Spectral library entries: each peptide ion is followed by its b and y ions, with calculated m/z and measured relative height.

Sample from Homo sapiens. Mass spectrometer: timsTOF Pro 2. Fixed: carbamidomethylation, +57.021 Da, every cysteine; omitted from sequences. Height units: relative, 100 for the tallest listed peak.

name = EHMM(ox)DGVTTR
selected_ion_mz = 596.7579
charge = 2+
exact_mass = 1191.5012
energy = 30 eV
[398.149, 100] b3
[533.304, 47] y5
[660.212, 54] b5
[795.367, 28] y7
[926.407, 65] y8
//

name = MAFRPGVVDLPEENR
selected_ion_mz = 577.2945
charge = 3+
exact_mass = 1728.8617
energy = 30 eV
[322.654, 63] y5++
[379.196, 63] y6++
[418.204, 38] y3
[429.736, 28] b8++
[487.250, 100] b9++
[506.254, 16] b4
[547.247, 35] y4
[564.288, 38] y10++
[644.300, 86] y5
[660.329, 29] b6
[757.384, 29] y6
[759.397, 53] b7
[764.399, 34] y13++
[858.465, 33] b8
[872.411, 13] y7
[971.479, 15] y8
[973.492, 81] b9
[1086.576, 29] b10
[1224.622, 24] y11
//

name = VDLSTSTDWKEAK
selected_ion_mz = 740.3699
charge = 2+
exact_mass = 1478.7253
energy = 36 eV
[215.103, 70] b2
[218.150, 81] y2
[328.187, 88] b3
[347.193, 30] y3
[415.219, 35] b4
[475.287, 62] y4
[516.266, 73] b5
[603.298, 36] b6
[661.367, 56] y5
[776.394, 70] y6
[819.373, 52] b8
[877.441, 30] y7
[964.473, 60] y8
[1005.452, 30] b9
[1065.521, 100] y9
[1133.547, 41] b10
[1152.553, 65] y10
[1262.590, 54] b11
[1265.637, 46] y11
[1333.627, 32] b12
[1380.664, 12] y12
//

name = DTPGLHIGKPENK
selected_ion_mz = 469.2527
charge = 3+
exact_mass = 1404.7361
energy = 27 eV
[261.156, 12] y2
[308.177, 17] y5++
[460.253, 2] b9++
[461.759, 12] y8++
[487.251, 35] y4
[518.301, 18] y9++
[546.812, 11] y10++
[595.338, 100] y11++
[615.346, 19] y5
[672.367, 32] y6
[785.452, 2] y7
[791.405, 12] b8
[922.510, 8] y8
//